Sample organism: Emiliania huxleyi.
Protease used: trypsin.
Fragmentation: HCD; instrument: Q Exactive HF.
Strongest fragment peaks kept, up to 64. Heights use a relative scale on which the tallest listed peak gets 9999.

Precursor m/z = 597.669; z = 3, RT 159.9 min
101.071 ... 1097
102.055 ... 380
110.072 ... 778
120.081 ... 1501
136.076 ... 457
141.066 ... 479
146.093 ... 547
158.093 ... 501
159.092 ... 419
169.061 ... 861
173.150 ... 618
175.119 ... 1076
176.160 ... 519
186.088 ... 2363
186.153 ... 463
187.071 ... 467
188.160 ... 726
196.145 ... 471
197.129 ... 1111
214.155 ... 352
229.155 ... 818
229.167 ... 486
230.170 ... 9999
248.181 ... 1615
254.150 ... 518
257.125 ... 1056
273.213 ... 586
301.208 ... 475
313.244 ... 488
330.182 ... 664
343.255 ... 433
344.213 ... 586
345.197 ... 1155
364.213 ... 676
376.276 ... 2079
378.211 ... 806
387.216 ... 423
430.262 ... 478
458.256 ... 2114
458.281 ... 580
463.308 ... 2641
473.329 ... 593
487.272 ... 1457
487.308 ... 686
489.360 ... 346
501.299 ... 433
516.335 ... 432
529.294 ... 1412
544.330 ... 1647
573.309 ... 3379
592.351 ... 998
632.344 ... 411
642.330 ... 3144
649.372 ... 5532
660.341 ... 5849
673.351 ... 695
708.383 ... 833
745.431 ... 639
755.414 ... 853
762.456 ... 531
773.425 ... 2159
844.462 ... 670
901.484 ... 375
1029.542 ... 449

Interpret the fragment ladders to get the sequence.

Precursor: m/z 597.669; charge: 3+; neutral mass: 1789.985 Da.

The y series is read from the C-terminus and starts from water plus a proton (19.018):
y2 463.308: +444.290 = a gap that could be K(+229.16) + S
y3 592.351: +129.043 = E
y4 649.372: +57.021 = G
y5 762.456: +113.084 = L/I
Last y ion to whole peptide (MH+): 1028.54 = an open gap

With a proton (1.007) as the starting point, the b ladder from the N-terminus reads:
b1 345.197: +344.190 = D with the terminal +229.16
b2 458.281: +113.084 = L/I
b3 573.309: +115.028 = D
b4 660.341: +87.032 = S
b5 773.425: +113.084 = L/I
b6 844.462: +71.037 = A
b7 901.484: +57.022 = G
b8 1029.542: +128.058 = Q

That gives [TMT6plex]-DLDSLAGQLGE<444.290>; these steps do not settle the rest. L stands for leucine or isoleucine, which have the same mass.

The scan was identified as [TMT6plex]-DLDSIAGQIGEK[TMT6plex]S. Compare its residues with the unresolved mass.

K[TMT6plex]S accounts for the 444.290 gap (calc. 444.290).
Its calculated mass is 1789.983 Da, and the precursor gives 1789.985.

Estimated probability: 0.99
Peak annotations:
* 463.31 = y2
* 592.35 = y3
* 649.37 = y4
* 762.46 = y5
* 345.20 = b1
* 458.28 = b2
* 573.31 = b3
* 660.34 = b4
* 773.43 = b5
* 844.46 = b6
* 901.48 = b7
* 1029.54 = b8
* 632.34 = y4-NH3
* 745.43 = y5-NH3
* 642.33 = b4-H2O
* 755.41 = b5-H2O
* 257.13 = internal-AGQ
* 544.33 = internal-GEK[TMT6plex]
* 101.07 = immonium Q
* 102.06 = immonium E
* 230.17 = tag ion